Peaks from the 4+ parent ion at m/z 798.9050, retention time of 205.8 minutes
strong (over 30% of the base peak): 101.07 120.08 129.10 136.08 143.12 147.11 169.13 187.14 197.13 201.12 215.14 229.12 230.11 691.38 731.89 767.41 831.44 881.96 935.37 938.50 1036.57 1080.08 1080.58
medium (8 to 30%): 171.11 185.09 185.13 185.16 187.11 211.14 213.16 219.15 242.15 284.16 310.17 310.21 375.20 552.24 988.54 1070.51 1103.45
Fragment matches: 101.07 is imm(Q); 129.10 is y1-H2O; 136.08 is imm(Y); 147.11 is y1; 185.09 is internal-SP; 185.13 is internal-AL; 185.16 is internal-VL-CO; 187.11 is internal-VS; 187.14 is a2; 197.13 is b2-H2O; 213.16 is internal-VL; 215.14 is b2; 230.11 is internal-TQ; 242.15 is internal-LQ; 284.16 is internal-VSP; 310.17 is y2; 310.21 is internal-PVL; 691.38 is y18^3; 731.89 is y12^2; 767.41 is y13^2; 831.44 is y14^2; 881.96 is y15^2; 935.37 is b8; 938.50 is y16^2; 1036.57 is y18^2; 1080.08 is y19^2; 1080.58 is y19^2 isotope
Plausible peptides:
#1 TLTQESC[+57.0215]DVSPVLTQAMEALQDRPVLYK 90%
PTMs: carbamidomethylation on C7; Molecular formula: C137H226N36O47S2; Calculated monoisotopic mass: 3191.5843 Da; Precursor mass error: +2.1 ppm; Cleavages seen: 11 of 27; Species: Homo sapiens

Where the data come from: Organism: Homo sapiens. Conditions of this sample: material: breast tumour tissue (FFPE) spiked with super-SILAC mix. The protease used was trypsin. Dissociation method: HCD.